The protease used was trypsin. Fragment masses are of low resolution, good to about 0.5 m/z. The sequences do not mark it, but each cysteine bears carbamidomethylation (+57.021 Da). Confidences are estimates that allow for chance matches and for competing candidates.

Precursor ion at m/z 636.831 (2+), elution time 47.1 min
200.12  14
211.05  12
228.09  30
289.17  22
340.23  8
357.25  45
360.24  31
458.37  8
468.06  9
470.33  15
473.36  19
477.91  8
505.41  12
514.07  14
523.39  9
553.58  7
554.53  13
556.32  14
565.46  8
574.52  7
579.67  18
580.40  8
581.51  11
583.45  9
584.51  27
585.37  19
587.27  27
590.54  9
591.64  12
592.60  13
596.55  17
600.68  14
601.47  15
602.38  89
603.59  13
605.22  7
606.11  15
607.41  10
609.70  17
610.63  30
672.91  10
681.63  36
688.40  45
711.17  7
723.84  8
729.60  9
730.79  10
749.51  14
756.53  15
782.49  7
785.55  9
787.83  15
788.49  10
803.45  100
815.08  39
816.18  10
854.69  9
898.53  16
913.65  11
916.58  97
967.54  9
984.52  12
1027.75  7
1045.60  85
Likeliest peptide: NLELDTNLAGGR
ID confidence: confident, 99%
Mods: none | Formula: C52H89N17O20 | Calculated monoisotopic mass: 1271.6470 Da | Bonds covered: 8 of 11 | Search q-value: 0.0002
Annotation:
289.17,y3
360.24,y4
473.36,y5
587.27,y6
688.40,y7
803.45,y8
916.58,y9
1045.60,y10
523.39,y10++
228.09,b2
357.25,b3
470.33,b4
585.37,b5
913.65,b8
984.52,b9
898.53,y9-H2O
1027.75,y10-H2O
340.23,b3-NH3
782.49,b7-H2O
967.54,b9-NH3
200.12,a2